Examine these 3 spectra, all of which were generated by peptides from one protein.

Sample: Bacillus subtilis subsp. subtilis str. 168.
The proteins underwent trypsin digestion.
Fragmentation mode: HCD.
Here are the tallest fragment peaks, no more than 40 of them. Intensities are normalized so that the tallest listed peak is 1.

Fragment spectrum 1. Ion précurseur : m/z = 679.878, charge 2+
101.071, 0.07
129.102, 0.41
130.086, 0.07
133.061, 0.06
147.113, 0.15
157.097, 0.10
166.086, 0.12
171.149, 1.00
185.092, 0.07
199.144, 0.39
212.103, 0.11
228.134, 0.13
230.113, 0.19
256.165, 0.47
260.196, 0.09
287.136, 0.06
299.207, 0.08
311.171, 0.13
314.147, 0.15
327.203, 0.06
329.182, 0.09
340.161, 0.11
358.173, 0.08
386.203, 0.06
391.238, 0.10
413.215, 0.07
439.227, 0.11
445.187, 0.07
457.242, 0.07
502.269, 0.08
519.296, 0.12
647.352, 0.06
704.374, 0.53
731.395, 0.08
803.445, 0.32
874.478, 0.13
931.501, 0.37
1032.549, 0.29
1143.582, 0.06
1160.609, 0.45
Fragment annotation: 147.113: y1, 260.196: y2, 391.238: y3, 519.296: y4, 647.352: y5, 704.374: y6, 803.445: y7, 874.478: y8, 931.501: y9, 1032.549: y10, 1160.609: y12, 199.144: b2, 256.165: b3, 327.203: b4, 129.102: y1-H2O, 130.086: y1-NH3, 502.269: y4-NH3, 1143.582: y12-NH3, 171.149: a2, 299.207: a4, 157.097: internal VG, 212.103: internal GAT-H2O, 228.134: internal VGA, 230.113: internal GAT, 287.136: internal GATG, 314.147: internal GQQ, 329.182: internal VGAT, 413.215: internal VGQQ, 445.187: internal GQQM, 101.071: imm Q
Match: VVGATGAVGQQMLK
Conf.: 99%

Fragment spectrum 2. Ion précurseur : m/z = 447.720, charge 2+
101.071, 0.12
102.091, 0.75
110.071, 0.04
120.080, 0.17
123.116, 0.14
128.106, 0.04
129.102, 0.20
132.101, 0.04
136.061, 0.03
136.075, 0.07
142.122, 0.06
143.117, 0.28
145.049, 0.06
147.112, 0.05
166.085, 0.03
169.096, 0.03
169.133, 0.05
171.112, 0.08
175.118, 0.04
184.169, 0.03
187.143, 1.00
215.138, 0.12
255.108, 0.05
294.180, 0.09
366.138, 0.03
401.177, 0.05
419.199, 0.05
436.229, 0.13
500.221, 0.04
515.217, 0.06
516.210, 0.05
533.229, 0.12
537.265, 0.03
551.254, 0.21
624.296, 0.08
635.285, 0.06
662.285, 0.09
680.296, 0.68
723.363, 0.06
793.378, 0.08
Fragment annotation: 166.085: y1, 436.229: y3, 551.254: y4, 680.296: y5, 793.378: y6, 215.138: b2, 419.199: y3-NH3, 662.285: y5-H2O, 187.143: a2, 401.177: internal EDR, 515.217: internal EDRN, 120.080: imm F
Match: TLEDRNF
Conf.: 99%

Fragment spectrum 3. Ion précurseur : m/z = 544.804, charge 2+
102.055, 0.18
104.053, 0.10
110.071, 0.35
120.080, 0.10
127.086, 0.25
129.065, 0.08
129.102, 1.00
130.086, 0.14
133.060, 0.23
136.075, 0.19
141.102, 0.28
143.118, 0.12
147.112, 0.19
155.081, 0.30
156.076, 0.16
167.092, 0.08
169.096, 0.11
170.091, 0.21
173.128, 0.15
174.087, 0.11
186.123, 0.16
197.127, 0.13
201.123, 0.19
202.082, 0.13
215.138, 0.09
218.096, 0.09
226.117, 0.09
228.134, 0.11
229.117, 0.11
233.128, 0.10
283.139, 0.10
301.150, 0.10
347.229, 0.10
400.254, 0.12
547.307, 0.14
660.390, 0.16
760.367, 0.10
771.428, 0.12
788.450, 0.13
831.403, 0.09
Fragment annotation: 147.112: y1, 347.229: y3, 547.307: y5, 660.390: y6, 788.450: y7, 202.082: b2, 301.150: b3, 129.102: y1-H2O, 130.086: y1-NH3, 771.428: y7-NH3, 283.139: b3-H2O, 174.087: a2, 102.055: imm E
Match: NSVQIAESLK
Conf.: 90%

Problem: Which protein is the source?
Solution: Aspartate-semialdehyde dehydrogenase (asd, Q04797).

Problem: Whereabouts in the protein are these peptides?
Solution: VVGATGAVGQQMLK (9-22), TLEDRNF (23-29), NSVQIAESLK (332-341).

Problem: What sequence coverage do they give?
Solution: 31 of 346 residues covered (9%).